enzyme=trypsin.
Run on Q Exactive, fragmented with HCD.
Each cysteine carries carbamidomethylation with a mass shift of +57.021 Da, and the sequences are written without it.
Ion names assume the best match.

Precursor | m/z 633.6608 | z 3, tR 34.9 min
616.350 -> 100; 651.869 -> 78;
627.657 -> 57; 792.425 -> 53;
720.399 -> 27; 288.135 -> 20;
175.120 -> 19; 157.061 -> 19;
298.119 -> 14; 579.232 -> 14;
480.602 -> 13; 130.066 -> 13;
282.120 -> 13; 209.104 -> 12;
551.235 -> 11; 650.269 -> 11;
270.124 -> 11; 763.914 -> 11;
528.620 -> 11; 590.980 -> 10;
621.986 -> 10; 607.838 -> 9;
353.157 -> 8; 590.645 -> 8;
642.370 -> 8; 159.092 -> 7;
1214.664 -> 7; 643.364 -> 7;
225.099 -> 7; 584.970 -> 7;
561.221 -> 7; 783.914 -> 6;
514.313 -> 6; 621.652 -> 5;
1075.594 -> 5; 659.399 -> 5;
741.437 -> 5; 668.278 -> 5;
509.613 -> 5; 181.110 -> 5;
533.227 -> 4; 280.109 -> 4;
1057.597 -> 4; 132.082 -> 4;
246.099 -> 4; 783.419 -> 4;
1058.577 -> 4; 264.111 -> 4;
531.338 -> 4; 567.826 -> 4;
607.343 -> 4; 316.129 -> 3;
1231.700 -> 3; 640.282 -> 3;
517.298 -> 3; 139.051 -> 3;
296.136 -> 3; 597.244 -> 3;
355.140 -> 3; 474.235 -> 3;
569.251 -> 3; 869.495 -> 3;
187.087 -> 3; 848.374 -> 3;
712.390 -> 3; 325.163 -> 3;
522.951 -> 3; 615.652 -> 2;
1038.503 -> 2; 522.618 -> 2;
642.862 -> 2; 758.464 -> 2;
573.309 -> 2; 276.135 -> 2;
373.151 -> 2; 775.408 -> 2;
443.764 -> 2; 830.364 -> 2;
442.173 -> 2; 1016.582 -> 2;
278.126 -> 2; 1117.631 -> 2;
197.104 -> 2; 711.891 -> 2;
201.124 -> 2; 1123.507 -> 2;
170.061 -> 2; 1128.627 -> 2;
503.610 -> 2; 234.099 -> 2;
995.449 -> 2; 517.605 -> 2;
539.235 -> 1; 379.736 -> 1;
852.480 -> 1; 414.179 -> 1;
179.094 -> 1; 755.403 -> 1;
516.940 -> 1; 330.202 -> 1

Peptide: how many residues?
Residue count: 16.

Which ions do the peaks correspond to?
y1 +R (175.12); y4 +SIR (531.34); y5 +Q (659.40); y5++ (330.20); y6 +V (758.46); y6++ (379.74); y7++ +Q (443.76); y8++ +F (517.30); y9++ +T (567.83); y10 +P (1231.70); y10++ (616.35); y11++ +A (651.87); y12++ +H (720.40); y13++ +S (763.91); y13+++ (509.61); y14++ +G (792.43); y14+++ (528.62); y15+++ +W (590.65); b2 +EW (316.13); b3 +G (373.15); b5 +SH (597.24); b6 +A (668.28); y4-NH3 (514.31); y5-NH3 (642.37); y6-NH3 (741.44); y7-NH3 (869.50); y10-NH3 (1214.66); y10-H2O++ (607.34); y10-NH3++ (607.84); y11-H2O++ (642.86); y12-NH3++ (711.89); y13-NH3++ (755.40); y14-H2O++ (783.42); y14-NH3++ (783.91); b2-H2O (298.12); b3-H2O (355.14); b4-H2O (442.17); b5-H2O (579.23); b6-H2O (650.27); b8-H2O (848.37); b9-H2O (995.45); b10-H2O (1123.51); a2 (288.14); a5 (569.25); a6 (640.28); p-H2O+++ (627.66); internal HA-CO (181.11); internal SH-CO (197.10); internal SI (201.12); internal HA (209.10); internal SH (225.10); internal GSH-H2O (264.11); internal FQ (276.14); internal SHA-H2O (278.13); internal GSH (282.12); internal SHA (296.14); internal GSHA (353.16); internal PTFQ (474.24); immonium W (159.09); y15+++ M+1 (590.98); y12-NH3++ M+1 (712.39)

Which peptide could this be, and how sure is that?
EWGSHAPTFQVQSIRR (99%)